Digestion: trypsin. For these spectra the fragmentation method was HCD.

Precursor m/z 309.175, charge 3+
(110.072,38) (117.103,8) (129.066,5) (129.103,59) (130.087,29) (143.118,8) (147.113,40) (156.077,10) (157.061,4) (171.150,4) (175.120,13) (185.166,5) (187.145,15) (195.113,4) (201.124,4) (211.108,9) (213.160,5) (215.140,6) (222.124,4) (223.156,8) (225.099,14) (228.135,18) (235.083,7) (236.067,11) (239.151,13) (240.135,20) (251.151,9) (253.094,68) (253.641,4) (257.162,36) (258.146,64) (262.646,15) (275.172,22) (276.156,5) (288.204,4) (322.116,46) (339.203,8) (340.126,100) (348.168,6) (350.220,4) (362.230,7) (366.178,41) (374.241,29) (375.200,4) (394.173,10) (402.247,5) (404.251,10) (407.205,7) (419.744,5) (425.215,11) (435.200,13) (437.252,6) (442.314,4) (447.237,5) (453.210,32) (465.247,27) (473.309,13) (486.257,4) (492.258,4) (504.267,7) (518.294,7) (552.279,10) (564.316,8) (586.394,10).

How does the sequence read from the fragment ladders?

Precursor record: m/z 309.175 | charge 3+ | neutral mass 924.503 Da.

y ladder, starting at 19.018 for water plus a proton, read from the C-terminus:
y1 147.113: +128.095 = K
y2 275.172: +128.059 = Q
y3 374.241: +99.069 = V
y4 473.309: +99.068 = V
y5 586.394: +113.085 = L/I
Between the last y ion and the whole peptide (MH+): 339.12 = a gap of unknown composition

The b ions, taken from the N-terminus, build up from a proton (1.007):
b? 340.126: +339.119 = a gap of unknown composition
b? 453.210: +113.084 = L/I
b? 552.279: +99.069 = V
Remainder from the last b ion to MH+ minus water: 355.22 = a gap of unknown composition

Partial sequence: [gap 339.119]LVVQK. I and L are not distinguished.

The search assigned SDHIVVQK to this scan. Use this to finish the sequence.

SDH accounts for the 339.119 gap (calc. 339.118).
Whole peptide: calculated 924.503 Da, measured 924.503.

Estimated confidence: 0.99
What each peak is: 147.113 is y1 +K | 275.172 is y2 +Q | 374.241 is y3 +V | 473.309 is y4 +V | 586.394 is y5 +I | 362.230 is y6²⁺ +H | 419.744 is y7²⁺ +D | 340.126 is b3 +SDH | 453.210 is b4 +I | 552.279 is b5 +V | 129.103 is y1-H2O | 130.087 is y1-NH3 | 257.162 is y2-H2O | 258.146 is y2-NH3 | 322.116 is b3-H2O | 435.200 is b4-H2O | 425.215 is a4 | 185.166 is internal IV-CO | 213.160 is internal IV | 223.156 is internal HI-CO | 225.099 is internal DH-CO | 228.135 is internal VQ | 251.151 is internal HI | 253.094 is internal DH | 350.220 is internal HIV | 366.178 is internal DHI | 465.247 is internal DHIV | 110.072 is H immonium